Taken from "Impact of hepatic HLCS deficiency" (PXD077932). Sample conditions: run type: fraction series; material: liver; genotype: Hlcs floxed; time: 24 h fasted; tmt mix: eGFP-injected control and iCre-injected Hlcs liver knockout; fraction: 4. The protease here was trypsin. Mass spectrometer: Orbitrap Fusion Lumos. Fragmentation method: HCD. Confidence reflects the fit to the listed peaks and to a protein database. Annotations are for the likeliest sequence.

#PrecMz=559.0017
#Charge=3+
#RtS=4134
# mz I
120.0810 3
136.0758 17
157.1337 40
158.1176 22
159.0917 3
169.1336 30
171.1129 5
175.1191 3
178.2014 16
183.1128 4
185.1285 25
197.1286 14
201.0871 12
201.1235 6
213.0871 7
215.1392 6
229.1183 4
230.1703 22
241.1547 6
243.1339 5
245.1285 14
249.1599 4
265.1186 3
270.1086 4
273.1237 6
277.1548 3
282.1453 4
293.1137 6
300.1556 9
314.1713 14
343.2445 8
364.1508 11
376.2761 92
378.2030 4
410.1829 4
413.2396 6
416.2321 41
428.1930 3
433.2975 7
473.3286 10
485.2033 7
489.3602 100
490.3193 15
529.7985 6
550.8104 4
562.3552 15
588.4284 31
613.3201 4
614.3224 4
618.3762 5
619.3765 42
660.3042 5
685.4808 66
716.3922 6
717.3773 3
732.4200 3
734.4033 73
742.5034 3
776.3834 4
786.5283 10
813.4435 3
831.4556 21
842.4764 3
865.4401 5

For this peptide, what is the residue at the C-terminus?
Lysine, written K.

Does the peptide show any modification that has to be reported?
Yes, as follows: a TMT 6/10/11-plex tag on K13.

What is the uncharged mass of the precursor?
1673.983 Da, calculated as (m/z − 1.00728) × 3.

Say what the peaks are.
136.0758  imm(Y)
157.1337  a2
169.1336  int PV-CO
171.1129  int VA
185.1285  b2
197.1286  int PV
201.0871  int AE
201.1235  int EV-CO
215.1392  int LT
229.1183  int EV
230.1703  intact tag
243.1339  int LE
249.1599  int YL-CO
265.1186  int EY-CO
277.1548  int YL
282.1453  int EVA-H2O
293.1137  int EY
300.1556  int EVA
314.1713  b3
343.2445  y4++
364.1508  int AEY
376.2761  y1
378.2030  int YLT
413.2396  b4
489.3602  y2
588.4284  y3
613.3201  b6
685.4808  y4
776.3834  b7
786.5283  y5

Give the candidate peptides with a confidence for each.
ALEVAEYLTPVLK[TMT6plex]
Estimated confidence: firm, 99%

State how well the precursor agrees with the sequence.
A theoretical m/z of 559.0008 puts the error at +1.6 ppm.

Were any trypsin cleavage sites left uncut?
Zero missed sites.

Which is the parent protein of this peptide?
Ubiquitin-like-conjugating enzyme ATG3 (Atg3, Q9CPX6), residues 12 to 24.

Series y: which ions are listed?
y1, y2, y3, y4 and y5.